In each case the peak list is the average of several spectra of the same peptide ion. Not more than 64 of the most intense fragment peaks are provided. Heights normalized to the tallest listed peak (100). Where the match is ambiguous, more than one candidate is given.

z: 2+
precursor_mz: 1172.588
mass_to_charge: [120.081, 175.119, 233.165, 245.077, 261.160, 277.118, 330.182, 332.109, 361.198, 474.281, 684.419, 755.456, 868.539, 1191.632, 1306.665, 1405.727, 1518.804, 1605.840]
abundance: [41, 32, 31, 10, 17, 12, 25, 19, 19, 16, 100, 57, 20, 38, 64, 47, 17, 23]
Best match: FLSDEFSLVDC[Carbamidomethyl]YLAPLLWR (99%)
Chemical formula: C111H162N24O30S | Matched intensity: 100% | Backbone bonds with an ion: 12 of 18 | From protein: Stringent starvation protein A (sspA, P0ACA3) | Taxon: Escherichia coli | Residues whose order the peaks leave open: F1-L2, S3-F6, C11-Y12, P15-L16
Explained peaks: 120.081 (immonium F), 175.119 (y(1)), 233.165 (a(2)), 245.077 (DE internal), 261.160 (b(2)), 277.118 (EF internal), 330.182 (b(3)-H2O), 332.109 (SDE internal), 361.198 (y(2)), 474.281 (y(3)), 684.419 (y(5)), 755.456 (y(6)), 868.539 (y(7)), 1191.632 (y(9)), 1306.665 (y(10)), 1405.727 (y(11)), 1518.804 (y(12)), 1605.840 (y(13))

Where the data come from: In terms of species, the sample is from Escherichia coli. Fragmentation: HCD.